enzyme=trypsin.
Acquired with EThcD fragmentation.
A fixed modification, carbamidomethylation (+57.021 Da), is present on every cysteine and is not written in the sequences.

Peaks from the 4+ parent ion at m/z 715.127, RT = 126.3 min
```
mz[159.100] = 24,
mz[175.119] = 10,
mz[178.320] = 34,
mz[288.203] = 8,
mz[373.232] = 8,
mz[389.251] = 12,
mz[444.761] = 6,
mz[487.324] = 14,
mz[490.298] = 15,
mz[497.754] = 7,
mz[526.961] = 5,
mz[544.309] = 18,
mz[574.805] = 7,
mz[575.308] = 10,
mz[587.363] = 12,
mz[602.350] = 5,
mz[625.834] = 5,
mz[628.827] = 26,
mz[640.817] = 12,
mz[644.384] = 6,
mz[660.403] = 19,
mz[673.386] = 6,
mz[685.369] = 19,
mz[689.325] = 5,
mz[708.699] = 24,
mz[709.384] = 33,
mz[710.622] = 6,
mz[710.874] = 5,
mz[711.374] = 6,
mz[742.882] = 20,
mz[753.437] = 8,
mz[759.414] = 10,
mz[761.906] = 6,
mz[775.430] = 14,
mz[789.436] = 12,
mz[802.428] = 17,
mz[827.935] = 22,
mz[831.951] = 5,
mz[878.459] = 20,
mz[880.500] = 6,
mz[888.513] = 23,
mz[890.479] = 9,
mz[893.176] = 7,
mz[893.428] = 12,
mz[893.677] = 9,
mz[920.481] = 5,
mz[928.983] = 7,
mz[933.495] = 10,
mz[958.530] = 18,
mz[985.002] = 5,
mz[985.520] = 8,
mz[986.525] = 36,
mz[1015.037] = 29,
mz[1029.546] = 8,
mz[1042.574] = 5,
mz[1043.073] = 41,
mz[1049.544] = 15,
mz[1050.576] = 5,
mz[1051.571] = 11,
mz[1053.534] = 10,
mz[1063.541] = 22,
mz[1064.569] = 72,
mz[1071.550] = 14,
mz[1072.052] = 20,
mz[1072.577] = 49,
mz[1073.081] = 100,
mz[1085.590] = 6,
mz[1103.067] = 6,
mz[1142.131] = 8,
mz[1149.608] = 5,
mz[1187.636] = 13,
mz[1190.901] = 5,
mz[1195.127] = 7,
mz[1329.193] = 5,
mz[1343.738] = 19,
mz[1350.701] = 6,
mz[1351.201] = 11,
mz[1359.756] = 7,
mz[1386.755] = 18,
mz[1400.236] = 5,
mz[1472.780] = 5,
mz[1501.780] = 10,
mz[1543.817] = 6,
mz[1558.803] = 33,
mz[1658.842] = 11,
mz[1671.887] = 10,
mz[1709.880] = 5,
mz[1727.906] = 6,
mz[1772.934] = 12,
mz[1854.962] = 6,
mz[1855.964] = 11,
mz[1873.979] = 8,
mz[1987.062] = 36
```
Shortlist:
- DGEAWLLGSHITPLTTASTHVIADPVR (0.90)
Modified residues: none
Molecular formula: C127H201N35O40
Explained intensity: 14%
Order not shown by the fragments: D1-G2, E3-W5, L7-I11, P13-T15, A17-T19, I22-A23, D24-V26
Peak assignments: z1 = 159.100; y1 = 175.119; y11-NH3^2+ = 574.805; z11^2+ = 575.308; z12^2+ = 625.834; b12^2+ = 640.817; c6 = 689.325; p-H2O^4+ = 710.622; p-NH3^4+ = 710.874; z7 = 753.437; y15^2+ = 789.436; z16^2+ = 831.951; z25^3+ = 890.479; c19^2+ = 985.002; c20^2+ = 1053.534; z21^2+ = 1085.590; c21^2+ = 1103.067; z22^2+ = 1142.131; z11 = 1149.608; c23^2+ = 1195.127; c26^2+ = 1350.701; c26^2+ isotope = 1351.201; c16 = 1709.880
Likely also present: VGVLTDAERDSIIDGLTTIR (3+, m/z 715.39): y2 = 288.203; y3 = 389.251; y4 = 490.298; y6 = 660.403; y7 = 775.430; y8 = 888.513; y12 = 1359.756